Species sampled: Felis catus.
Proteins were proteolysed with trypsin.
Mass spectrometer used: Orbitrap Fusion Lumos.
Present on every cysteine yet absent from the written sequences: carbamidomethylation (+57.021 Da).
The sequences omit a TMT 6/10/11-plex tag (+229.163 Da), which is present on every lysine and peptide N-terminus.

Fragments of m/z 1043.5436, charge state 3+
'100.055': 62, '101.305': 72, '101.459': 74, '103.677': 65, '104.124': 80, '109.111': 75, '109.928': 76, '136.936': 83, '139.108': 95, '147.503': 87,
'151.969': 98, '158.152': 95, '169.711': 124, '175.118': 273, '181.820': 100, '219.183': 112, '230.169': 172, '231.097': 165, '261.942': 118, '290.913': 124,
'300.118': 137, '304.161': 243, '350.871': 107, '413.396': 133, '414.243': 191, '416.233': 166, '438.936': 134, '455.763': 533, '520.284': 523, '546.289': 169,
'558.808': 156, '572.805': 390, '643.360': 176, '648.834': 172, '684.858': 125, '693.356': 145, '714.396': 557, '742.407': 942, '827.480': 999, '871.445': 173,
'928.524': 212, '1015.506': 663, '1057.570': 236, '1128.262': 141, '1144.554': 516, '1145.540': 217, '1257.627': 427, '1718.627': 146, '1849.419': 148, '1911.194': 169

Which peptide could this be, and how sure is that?
ADLNAITESSTALQNLIEGSEPVLEER [99%]

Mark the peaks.
b6 827.480, y6 742.407, y9 1015.506, b5 714.396, y10 1144.554, y11 1257.627, y1 175.118, y2 304.161, b8 1057.570, b7 928.524, b4 643.360, y7 871.445, intact tag 230.169, y4 546.289, b2 416.233, internal TE 231.097

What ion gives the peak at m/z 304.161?
m/z 304.161 is identified as y2, representing the last 2 residues (ER), charge 1+.

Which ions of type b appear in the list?
b2, b4, b5, b6, b7 and b8.

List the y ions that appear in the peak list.
y1, y2, y4, y6, y7, y9, y10 and y11.

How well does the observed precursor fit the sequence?
The deviation from the calculated m/z of 1043.5435 is +0.1 ppm.